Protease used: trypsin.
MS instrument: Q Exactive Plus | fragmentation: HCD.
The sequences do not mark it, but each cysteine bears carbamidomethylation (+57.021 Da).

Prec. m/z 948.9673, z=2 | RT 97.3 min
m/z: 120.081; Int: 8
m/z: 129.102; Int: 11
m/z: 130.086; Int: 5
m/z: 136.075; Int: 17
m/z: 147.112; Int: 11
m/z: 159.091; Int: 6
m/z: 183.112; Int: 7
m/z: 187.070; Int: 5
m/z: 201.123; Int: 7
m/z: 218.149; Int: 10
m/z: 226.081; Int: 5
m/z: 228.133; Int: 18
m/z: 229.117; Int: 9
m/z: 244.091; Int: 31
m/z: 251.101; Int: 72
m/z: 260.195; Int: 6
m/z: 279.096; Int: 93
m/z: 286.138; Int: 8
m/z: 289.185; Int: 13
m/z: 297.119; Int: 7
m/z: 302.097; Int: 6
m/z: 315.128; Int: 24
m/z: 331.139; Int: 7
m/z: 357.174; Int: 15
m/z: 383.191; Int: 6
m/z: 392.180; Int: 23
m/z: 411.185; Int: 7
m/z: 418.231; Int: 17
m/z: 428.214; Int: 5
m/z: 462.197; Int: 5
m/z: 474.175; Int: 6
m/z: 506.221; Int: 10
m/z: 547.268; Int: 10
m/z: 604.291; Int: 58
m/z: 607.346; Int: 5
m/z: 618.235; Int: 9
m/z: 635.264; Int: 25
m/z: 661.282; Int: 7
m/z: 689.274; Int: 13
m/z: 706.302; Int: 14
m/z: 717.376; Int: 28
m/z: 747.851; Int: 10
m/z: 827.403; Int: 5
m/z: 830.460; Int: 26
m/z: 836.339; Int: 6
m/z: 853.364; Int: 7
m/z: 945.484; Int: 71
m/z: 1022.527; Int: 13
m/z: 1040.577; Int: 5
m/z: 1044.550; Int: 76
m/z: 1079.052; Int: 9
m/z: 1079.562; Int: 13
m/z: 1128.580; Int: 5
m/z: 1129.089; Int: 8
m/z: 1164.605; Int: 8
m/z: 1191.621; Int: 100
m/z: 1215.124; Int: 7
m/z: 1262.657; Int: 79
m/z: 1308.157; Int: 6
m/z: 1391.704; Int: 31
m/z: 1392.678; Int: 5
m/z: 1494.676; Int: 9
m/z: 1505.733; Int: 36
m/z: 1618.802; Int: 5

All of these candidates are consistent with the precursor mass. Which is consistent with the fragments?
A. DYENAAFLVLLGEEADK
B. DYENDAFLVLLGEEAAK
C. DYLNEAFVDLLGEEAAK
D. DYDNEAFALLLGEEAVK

Answer: C
A count of matched b and y ions gives 3 for A, 10 for B, 20 for C and 3 for D.

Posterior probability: 99%
Labelled peaks: 120.081 -> Imm-F, 129.102 -> y1-H2O, 130.086 -> y1-NH3, 136.075 -> Imm-Y, 147.112 -> y1, 187.070 -> GE internal, 201.123 -> y2-NH3, 218.149 -> y2, 226.081 -> NE-H2O internal, 228.133 -> LN internal, 229.117 -> DL internal, 244.091 -> NE internal, 251.101 -> a2, 279.096 -> b2, 289.185 -> y3, 297.119 -> NEA-H2O internal, 315.128 -> NEA internal, 357.174 -> LNE internal, 392.180 -> b3, 418.231 -> y4, 428.214 -> LNEA internal, 462.197 -> NEAF internal, 506.221 -> b4, 547.268 -> y5, 604.291 -> y6, 618.235 -> b5-NH3, 635.264 -> b5, 689.274 -> b6-NH3, 706.302 -> b6, 717.376 -> y7, 830.460 -> y8, 836.339 -> b7-NH3, 853.364 -> b7, 945.484 -> y9, 1044.550 -> y10, 1191.621 -> y11, 1262.657 -> y12, 1391.704 -> y13, 1505.733 -> y14